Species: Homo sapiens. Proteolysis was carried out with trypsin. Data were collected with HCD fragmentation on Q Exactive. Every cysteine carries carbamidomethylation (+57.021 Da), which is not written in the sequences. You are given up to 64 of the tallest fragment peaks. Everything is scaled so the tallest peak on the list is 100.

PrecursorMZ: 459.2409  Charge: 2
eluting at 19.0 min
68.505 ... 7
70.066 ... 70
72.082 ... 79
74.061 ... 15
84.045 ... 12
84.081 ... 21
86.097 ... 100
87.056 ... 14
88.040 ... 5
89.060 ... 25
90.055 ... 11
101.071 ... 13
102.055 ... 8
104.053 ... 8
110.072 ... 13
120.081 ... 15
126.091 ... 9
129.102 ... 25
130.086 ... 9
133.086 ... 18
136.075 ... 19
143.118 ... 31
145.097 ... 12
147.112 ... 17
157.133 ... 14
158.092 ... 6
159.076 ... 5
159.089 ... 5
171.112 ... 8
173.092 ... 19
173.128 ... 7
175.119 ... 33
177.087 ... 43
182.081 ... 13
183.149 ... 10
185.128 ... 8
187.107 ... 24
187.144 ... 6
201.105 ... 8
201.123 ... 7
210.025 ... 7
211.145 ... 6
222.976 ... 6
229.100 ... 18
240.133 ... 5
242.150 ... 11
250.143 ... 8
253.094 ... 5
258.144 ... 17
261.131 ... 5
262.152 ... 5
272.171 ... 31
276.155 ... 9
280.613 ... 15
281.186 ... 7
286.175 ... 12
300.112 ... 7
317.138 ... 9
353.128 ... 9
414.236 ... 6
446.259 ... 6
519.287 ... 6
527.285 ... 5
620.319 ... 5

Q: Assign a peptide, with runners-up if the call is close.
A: TALQPMVSA (0.99)

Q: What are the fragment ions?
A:
86.097	L/I immonium
72.082	V immonium
70.066	P immonium
177.087	y2
187.107	internal VS
173.092	b2
229.100	internal PM
258.144	y3-H2O
74.061	a1
157.133	internal AL-CO
101.071	Q immonium
286.175	b3
84.045	Q-NH3 immonium
145.097	a2
90.055	y1
242.150	internal LQ
276.155	y3
185.128	internal AL
201.105	internal PM-CO
104.053	M immonium
414.236	b4
159.076	y2-H2O